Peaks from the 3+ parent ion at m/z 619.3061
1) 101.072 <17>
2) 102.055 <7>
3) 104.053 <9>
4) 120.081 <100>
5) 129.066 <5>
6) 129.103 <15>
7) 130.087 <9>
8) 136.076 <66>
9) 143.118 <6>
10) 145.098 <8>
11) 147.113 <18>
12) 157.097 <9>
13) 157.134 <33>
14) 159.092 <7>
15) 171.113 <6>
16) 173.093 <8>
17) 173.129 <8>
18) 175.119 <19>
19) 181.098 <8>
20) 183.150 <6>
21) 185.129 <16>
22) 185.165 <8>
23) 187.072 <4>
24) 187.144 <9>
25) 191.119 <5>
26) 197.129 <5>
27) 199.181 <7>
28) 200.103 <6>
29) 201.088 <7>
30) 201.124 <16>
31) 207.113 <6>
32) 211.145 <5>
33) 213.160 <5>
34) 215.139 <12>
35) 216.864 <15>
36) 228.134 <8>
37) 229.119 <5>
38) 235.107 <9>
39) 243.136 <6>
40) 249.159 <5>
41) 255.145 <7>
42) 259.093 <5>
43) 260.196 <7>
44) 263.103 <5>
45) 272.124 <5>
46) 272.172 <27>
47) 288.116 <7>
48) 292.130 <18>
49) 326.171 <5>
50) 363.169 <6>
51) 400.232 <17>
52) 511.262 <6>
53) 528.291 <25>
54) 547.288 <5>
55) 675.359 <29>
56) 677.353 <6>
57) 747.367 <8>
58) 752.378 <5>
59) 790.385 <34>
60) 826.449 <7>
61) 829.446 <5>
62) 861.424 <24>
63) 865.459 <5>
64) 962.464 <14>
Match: ALYQAEAFTADFQQPR, secure, 99%
Mods: none; Elemental formula: C84H122N22O26; Bonds covered: 11 of 15; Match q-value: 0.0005; Protein's organism: Mus musculus; Measured neutral mass: 1854.896 Da; Order not fixed by the main ion series: A1-L2, Y3-A5, E6-A7
Matched peaks:
1) 101.072 <17> = imm. Q
2) 102.055 <7> = imm. E
3) 104.053 <9> = ?
4) 120.081 <100> = imm. F
5) 129.066 <5> = ?
6) 129.103 <15> = ?
7) 130.087 <9> = ?
8) 136.076 <66> = imm. Y
9) 143.118 <6> = ?
10) 145.098 <8> = int TA-CO
11) 147.113 <18> = ?
12) 157.097 <9> = ?
13) 157.134 <33> = a2
14) 159.092 <7> = ?
15) 171.113 <6> = ?
16) 173.093 <8> = int TA
17) 173.129 <8> = ?
18) 175.119 <19> = y1
19) 181.098 <8> = ?
20) 183.150 <6> = ?
21) 185.129 <16> = b2
22) 185.165 <8> = ?
23) 187.072 <4> = int AD
24) 187.144 <9> = ?
25) 191.119 <5> = ?
26) 197.129 <5> = ?
27) 199.181 <7> = ?
28) 200.103 <6> = int QA
29) 201.088 <7> = int AE
30) 201.124 <16> = ?
31) 207.113 <6> = ?
32) 211.145 <5> = ?
33) 213.160 <5> = ?
34) 215.139 <12> = ?
35) 216.864 <15> = ?
36) 228.134 <8> = ?
37) 229.119 <5> = ?
38) 235.107 <9> = int DF-CO
39) 243.136 <6> = ?
40) 249.159 <5> = ?
41) 255.145 <7> = y2-NH3
42) 259.093 <5> = ?
43) 260.196 <7> = ?
44) 263.103 <5> = int DF
45) 272.124 <5> = int AEA
46) 272.172 <27> = y2
47) 288.116 <7> = ?
48) 292.130 <18> = int YQ
49) 326.171 <5> = ?
50) 363.169 <6> = int YQA
51) 400.232 <17> = y3
52) 511.262 <6> = y4-NH3
53) 528.291 <25> = y4
54) 547.288 <5> = b5
55) 675.359 <29> = y5
56) 677.353 <6> = ?
57) 747.367 <8> = b7
58) 752.378 <5> = ?
59) 790.385 <34> = y6
60) 826.449 <7> = ?
61) 829.446 <5> = ?
62) 861.424 <24> = y7
63) 865.459 <5> = ?
64) 962.464 <14> = y8

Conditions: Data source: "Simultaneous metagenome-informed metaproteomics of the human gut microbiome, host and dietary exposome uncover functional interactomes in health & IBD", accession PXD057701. Species in the dataset: Homo sapiens and Mus musculus. Proteins were subjected to digestion with trypsin. Fragmented by HCD.